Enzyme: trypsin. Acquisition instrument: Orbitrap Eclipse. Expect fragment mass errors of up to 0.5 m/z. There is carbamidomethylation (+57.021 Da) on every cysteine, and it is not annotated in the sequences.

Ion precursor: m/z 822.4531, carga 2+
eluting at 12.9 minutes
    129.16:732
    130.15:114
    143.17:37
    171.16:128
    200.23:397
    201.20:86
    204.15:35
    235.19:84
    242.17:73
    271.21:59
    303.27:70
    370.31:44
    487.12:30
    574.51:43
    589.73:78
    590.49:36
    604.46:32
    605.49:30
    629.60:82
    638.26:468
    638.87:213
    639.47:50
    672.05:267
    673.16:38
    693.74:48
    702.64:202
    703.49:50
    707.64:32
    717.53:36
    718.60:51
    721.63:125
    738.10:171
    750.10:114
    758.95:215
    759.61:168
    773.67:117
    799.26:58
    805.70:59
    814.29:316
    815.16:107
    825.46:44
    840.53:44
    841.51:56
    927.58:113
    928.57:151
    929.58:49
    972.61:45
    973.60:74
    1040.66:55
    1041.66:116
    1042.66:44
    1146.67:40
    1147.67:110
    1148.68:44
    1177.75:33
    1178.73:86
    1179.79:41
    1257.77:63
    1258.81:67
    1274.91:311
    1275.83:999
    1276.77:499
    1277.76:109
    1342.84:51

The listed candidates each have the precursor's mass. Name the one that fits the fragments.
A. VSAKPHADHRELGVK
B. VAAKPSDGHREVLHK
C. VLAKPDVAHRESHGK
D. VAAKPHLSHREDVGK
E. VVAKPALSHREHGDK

D. The b and y ions that match come to 4 for A, 9 for B, 1 for C, 15 for D and 0 for E.

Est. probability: 99%
Fragment ions: 129.16 = y1-H2O, 143.17 = a2, 171.16 = b2, 204.15 = y2, 242.17 = b3, 303.27 = y3, 370.31 = b4, 604.46 = b6, 638.26 = y11++, 717.53 = b7, 840.53 = y7, 927.58 = y8, 1040.66 = y9, 1177.75 = y10, 1257.77 = y11-NH3, 1274.91 = y11